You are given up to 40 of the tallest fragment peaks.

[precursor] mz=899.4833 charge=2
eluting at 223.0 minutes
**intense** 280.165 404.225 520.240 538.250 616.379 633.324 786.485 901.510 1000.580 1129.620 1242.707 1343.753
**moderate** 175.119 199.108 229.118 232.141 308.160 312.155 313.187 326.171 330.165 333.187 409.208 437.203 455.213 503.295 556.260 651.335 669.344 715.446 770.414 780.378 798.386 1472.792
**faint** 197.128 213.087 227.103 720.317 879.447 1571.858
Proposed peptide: EPVETLEVDAVLVATGR [99%]
Formula: C78H132N20O28
Calculated mass: 1796.9520 Da
Precursor error: +0.0 ppm
Matched intensity: 83%
Bonds covered: 15 of 16
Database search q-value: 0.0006
Precursor neutral mass: 1796.952 Da
Stretches of unproven order: E1-P2
Interpreted peaks: 1129.620 [y11] | 901.510 [y9] | 1000.580 [y10] | 404.225 [y4] | 1242.707 [y12] | 1343.753 [y13] | 538.250 [b5-H2O] | 616.379 [y6] | 786.485 [y8] | 503.295 [y5] | 229.118 [internal VE] | 1472.792 [y14] | 780.378 [b7-H2O] | 326.171 [b3] | 437.203 [b4-H2O] | 651.335 [b6-H2O] | 715.446 [y7] | 312.155 [internal VET-H2O] | 455.213 [b4] | 333.187 [y3] | 308.160 [b3-H2O] | 330.165 [internal VET] | 175.119 [y1] | 798.386 [b7] | 669.344 [b6] | 556.260 [b5] | 199.108 [a2] | 232.141 [y2] | 197.128 [internal PV] | 879.447 [b8-H2O] | 1571.858 [y15] | 227.103 [b2]

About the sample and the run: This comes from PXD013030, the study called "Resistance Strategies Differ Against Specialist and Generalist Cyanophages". Recorded for this sample: organism: Synechococcus; treatment: cyanophage infection. Peptides were generated by digestion with trypsin. Instrument and fragmentation method: Q Exactive, HCD.